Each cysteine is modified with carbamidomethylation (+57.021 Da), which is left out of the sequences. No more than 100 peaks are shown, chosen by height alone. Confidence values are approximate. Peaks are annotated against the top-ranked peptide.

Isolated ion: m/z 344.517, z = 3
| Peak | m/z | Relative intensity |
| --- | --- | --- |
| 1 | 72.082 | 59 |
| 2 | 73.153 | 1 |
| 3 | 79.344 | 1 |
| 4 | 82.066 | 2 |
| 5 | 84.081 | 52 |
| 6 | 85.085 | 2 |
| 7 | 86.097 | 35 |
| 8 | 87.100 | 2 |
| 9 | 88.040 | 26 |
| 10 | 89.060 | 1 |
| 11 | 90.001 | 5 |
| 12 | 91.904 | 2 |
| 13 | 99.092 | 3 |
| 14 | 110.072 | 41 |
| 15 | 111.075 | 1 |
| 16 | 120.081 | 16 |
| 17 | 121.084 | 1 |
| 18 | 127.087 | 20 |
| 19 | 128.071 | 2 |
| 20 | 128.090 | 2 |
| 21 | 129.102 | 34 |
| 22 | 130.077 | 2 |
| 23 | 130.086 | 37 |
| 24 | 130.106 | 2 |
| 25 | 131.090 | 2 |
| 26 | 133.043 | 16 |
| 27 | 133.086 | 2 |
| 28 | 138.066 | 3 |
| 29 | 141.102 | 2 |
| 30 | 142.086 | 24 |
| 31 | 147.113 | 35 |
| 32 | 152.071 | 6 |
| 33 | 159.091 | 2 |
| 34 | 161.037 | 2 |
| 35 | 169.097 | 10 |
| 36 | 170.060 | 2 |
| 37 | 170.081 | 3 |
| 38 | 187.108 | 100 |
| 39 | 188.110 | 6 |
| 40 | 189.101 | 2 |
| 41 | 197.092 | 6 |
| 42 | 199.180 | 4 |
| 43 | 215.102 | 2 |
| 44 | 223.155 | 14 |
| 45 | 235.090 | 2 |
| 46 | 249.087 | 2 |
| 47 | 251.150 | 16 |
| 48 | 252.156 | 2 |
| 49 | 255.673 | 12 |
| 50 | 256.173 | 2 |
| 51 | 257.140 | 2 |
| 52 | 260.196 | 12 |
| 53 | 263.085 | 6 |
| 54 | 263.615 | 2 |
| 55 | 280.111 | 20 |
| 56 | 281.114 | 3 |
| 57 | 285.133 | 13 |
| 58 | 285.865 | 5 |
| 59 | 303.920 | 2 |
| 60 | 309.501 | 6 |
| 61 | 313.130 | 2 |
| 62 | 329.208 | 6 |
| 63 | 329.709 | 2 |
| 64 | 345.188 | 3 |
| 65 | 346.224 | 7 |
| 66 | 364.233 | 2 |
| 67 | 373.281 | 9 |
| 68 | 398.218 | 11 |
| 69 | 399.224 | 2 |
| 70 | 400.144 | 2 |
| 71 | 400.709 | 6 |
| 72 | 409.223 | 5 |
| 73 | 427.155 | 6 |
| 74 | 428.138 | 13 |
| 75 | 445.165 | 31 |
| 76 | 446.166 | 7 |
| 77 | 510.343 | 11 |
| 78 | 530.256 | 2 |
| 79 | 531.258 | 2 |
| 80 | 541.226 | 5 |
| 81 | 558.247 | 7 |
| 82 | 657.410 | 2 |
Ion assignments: y1 (147.113), y2 (260.196), y3 (373.281), y4 (510.343), y4^2+ (255.673), y5 (657.410), y5^2+ (329.208), y6^2+ (409.223), b2 (215.102), y1-H2O (129.102), y1-NH3 (130.086), y6-NH3^2+ (400.709), b2-H2O (197.092), a1 (88.040), a2 (187.108), HL-CO internal (223.155), HL internal (251.150), FH-CO internal (257.140), FH internal (285.133), HLL internal (364.233), FHL internal (398.218), CFH internal (445.165), CFHL internal (558.247), Imm-V (72.082), Imm-K-NH3 (84.081), Imm-L/I (86.097), Imm-H (110.072), Imm-F (120.081), Imm-C(cam) (133.043), Imm-K-NH3 isotope (85.085), Imm-L/I isotope (87.100), Imm-H isotope (111.075), Imm-F isotope (121.084), y1-H2O isotope (130.106), y1-NH3 isotope (131.090), a2 isotope (188.110), HL internal isotope (252.156), y4^2+ isotope (256.173), y5^2+ isotope (329.709), FHL internal isotope (399.224), CFH internal isotope (446.166)
Proposed sequence: DVCFHLLK
Confidence: 99%
Theoretical neutral mass: 1030.5270 Da
Matched intensity: 77%
Backbone bonds with an ion: 6 of 7
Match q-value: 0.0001
Source protein: Nuclear pore complex protein Nup98-Nup96 (NUP98, P52948)
Organism: Homo sapiens
Residues whose order the peaks leave open: D1-V2

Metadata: The sample material stems from Homo sapiens. Conditions of this sample: strain: HEK293T; material: cells; treatment: paclitaxel (mitotic arrest); time: mitosis; medium: DMEM with 10% fetal bovine serum; extract: anti-FLAG immunoprecipitation, in-gel digest. Protease for the digest: trypsin. MS2 spectra: HCD, acquired on Q Exactive HF.